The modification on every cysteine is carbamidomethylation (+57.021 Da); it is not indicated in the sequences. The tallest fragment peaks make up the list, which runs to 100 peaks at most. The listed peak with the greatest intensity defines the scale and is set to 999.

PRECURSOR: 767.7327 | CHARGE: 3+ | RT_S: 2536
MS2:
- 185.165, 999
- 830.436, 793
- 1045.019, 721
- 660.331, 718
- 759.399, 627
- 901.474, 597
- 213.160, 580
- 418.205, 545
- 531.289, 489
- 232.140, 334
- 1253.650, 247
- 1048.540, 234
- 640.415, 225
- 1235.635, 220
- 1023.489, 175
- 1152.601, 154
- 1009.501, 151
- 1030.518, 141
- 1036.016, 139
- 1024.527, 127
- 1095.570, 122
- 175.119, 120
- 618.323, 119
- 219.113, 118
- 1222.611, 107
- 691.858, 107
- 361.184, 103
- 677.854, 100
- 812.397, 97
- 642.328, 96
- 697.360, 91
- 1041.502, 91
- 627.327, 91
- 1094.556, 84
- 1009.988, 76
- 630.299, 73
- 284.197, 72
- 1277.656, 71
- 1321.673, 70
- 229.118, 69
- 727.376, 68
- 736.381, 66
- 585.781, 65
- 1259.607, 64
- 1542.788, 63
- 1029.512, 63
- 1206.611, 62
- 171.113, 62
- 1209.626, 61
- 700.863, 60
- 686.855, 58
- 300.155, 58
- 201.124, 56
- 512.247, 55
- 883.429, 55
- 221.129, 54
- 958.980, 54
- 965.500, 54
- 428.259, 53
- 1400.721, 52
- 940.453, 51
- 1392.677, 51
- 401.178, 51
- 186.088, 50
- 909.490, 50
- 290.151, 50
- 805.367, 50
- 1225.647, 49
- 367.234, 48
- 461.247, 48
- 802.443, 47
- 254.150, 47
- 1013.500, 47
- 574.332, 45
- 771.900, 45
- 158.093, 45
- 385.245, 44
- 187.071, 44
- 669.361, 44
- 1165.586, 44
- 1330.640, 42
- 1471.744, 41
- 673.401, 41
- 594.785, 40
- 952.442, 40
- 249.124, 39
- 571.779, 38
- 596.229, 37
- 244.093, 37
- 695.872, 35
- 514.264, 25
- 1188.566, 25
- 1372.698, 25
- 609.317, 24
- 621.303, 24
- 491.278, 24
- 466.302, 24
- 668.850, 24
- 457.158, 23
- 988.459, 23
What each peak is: y1-NH3 (158.093); VA internal (171.113); y1 (175.119); a2 (185.165); DA internal (187.071); TV internal (201.124); b2 (213.160); FA internal (219.113); TF-CO internal (221.129); VE internal (229.118); y2 (232.140); DAG internal (244.093); TF internal (249.124); b3 (284.197); FAA internal (290.151); AVE internal (300.155); y3 (361.184); b4-H2O (367.234); b4 (385.245); y4-NH3 (401.178); y4 (418.205); ATVR internal (428.259); b5-H2O (466.302); y5-NH3 (514.264); y5 (531.289); b13-H2O 2+ (618.323); b13 2+ (627.327); b6 (640.415); y6 (660.331); b14-H2O 2+ (691.858); b14 2+ (700.863); b15-H2O 2+ (727.376); b15 2+ (736.381); y7 (759.399); b16 2+ (771.900); y8 (830.436); y9 (901.474); y19 2+ (958.980); y20 2+ (1009.501); y21-H2O 2+ (1036.016); y21 2+ (1045.019); y10 (1048.540); y22 2+ (1094.556); b11 (1095.570); b12 (1152.601); y12 (1206.611); a13 (1225.647); b13-H2O (1235.635); b13 (1253.650); y13 (1277.656); y14 (1392.677); b14 (1400.721); b15 (1471.744); b16 (1542.788)
ID: LVATVRPGDDAGTFAAVELGEGR (prob. 99%)
Modifications: none
Calculated mass: 2300.1761 Da
Error: +0.1 ppm
Share of listed intensity explained: 79%
Backbone bonds with an ion: 19 of 22
From protein: TonB-dependent receptor (MXAN_7331, Q1CVX9)
Species: Myxococcus xanthus
Precursor neutral mass: 2300.176 Da
Residues whose order the peaks leave open: V5-R6, P7-D9

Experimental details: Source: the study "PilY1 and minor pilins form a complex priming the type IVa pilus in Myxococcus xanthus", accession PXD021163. Sample species: Myxococcus xanthus DK 1622. The sample: strain: DK1622 derivative. Proteolysis was carried out with trypsin. The mass spectrometer was Q Exactive.